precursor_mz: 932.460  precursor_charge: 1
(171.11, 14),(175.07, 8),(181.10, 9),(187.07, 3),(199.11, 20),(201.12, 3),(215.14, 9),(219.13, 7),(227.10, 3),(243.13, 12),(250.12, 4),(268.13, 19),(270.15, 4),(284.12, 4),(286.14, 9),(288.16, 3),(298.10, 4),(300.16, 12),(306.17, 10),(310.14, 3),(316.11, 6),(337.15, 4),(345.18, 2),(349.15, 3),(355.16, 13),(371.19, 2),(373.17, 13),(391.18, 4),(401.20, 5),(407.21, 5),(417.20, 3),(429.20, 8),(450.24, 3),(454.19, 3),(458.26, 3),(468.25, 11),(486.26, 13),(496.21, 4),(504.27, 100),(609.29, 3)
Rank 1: IEGEPTSSL (prob. 0.99)
PTMs: none; Molecular formula: C39H65N9O17; Intensity explained: 82%; Cleavages seen: 6 of 8; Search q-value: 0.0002; From protein: Mucin-16 (MUC16, Q8WXI7); Taxon: Homo sapiens; Order not shown by the fragments: I1-E2, S8-L9
Fragment annotation: 171.11 = internal PT-28 | 175.07 = internal SS | 181.10 = internal PT-18 | 187.07 = internal EG | 199.11 = internal PT | 201.12 = y2-18 | 215.14 = a2 | 219.13 = y2 | 227.10 = internal EP | 243.13 = b2 | 268.13 = internal PTS-18 | 284.12 = internal GEP | 286.14 = internal PTS | 288.16 = y3-18 | 298.10 = internal EGE-18 | 300.16 = b3 | 306.17 = y3 | 316.11 = internal EGE | 373.17 = internal PTSS | 401.20 = a4 | 407.21 = y4 | 429.20 = b4 | 486.26 = y5-18 | 504.27 = y5 | 609.29 = b6-18

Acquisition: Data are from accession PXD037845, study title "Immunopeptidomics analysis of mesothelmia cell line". The origin of the sample is Homo sapiens. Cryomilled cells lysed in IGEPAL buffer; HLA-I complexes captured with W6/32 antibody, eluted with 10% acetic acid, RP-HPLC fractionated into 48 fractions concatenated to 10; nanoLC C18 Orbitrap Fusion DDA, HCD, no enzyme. The peptides under study were measured in the absence of a protease digestion step. Data were collected on Orbitrap Fusion.